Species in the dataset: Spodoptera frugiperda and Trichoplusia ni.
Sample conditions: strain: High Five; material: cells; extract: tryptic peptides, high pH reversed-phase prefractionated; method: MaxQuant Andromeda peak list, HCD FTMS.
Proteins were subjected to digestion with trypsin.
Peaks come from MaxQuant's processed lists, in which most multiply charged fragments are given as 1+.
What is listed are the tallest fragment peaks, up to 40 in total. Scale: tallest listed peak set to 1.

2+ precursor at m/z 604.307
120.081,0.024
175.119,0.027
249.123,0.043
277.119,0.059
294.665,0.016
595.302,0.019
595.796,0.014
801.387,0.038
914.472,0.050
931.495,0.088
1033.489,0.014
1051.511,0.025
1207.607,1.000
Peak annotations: 175.119 y1, 294.665 y4^2+, 931.495 y7, 277.119 b2, 1033.489 b8, 801.387 y6-NH3, 914.472 y7-NH3, 249.123 a2, 595.302 precursor-H2O^2+, 595.796 precursor-NH3^2+, 1207.607 precursor, 120.081 imm F
Sequences that fit:
  FELTEEQRR 0.90
Elemental formula: C51H82N16O18 | Share of listed intensity explained: 98% | Cleavages seen: 3 of 8 | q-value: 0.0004 | From protein: Caltractin (LOC113508345, A0A7E5X1Q6) | Organism: Trichoplusia ni | Order not fixed by the main ion series: F1-E2, L3-E5, E6-R8